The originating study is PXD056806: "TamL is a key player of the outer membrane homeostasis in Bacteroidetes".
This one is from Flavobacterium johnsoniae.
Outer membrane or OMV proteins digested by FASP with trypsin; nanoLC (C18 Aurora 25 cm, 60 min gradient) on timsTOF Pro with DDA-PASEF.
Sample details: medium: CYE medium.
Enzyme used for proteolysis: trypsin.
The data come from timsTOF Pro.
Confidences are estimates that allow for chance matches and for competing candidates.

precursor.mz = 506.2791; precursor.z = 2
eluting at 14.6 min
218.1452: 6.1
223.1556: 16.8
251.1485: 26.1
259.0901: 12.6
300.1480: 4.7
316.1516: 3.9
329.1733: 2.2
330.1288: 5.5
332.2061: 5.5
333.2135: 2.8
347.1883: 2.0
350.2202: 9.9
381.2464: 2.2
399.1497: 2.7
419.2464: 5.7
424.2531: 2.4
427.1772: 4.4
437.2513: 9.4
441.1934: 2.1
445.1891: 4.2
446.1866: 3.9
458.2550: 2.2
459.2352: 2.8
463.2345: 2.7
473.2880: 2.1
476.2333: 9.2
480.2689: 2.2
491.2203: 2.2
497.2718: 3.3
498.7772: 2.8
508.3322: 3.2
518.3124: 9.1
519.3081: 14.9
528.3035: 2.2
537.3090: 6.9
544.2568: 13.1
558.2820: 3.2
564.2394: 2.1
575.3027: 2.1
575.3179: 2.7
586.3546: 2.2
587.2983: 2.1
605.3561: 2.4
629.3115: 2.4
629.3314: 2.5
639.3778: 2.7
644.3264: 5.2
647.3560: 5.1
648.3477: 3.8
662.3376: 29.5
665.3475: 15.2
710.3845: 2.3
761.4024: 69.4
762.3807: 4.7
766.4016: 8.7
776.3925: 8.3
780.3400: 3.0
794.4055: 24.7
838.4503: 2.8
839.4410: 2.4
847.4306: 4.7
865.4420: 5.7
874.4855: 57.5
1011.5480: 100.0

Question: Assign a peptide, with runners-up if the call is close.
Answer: HLVSVEEAK
Reliability: 99%
Not ruled out: none

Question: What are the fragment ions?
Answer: 223.1556 a2, 251.1485 b2, 259.0901 int EE, 316.1516 int SVE, 330.1288 int EEA, 332.2061 b3-H2O, 347.1883 y3, 350.2202 b3, 419.2464 b4-H2O, 437.2513 b4, 445.1891 int SVEE, 476.2333 y4, 497.2718 precursor-H2O²⁺, 518.3124 b5-H2O, 558.2820 y5-NH3, 575.3027 y5, 644.3264 y6-H2O, 647.3560 b6-H2O, 662.3376 y6, 761.4024 y7, 776.3925 b7-H2O, 794.4055 b7, 847.4306 b8-H2O, 865.4420 b8, 874.4855 y8, 1011.5480 precursor

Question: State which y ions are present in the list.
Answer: y3, y4, y5, y6, y7 and y8.

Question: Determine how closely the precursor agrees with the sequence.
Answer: The computed m/z is 506.2771; the error is therefore +3.9 ppm.

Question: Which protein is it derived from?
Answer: Large ribosomal subunit protein uL30 (rpmD, A5FN03), residues 52 to 60.

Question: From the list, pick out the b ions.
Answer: b2, b3, b4, b7 and b8.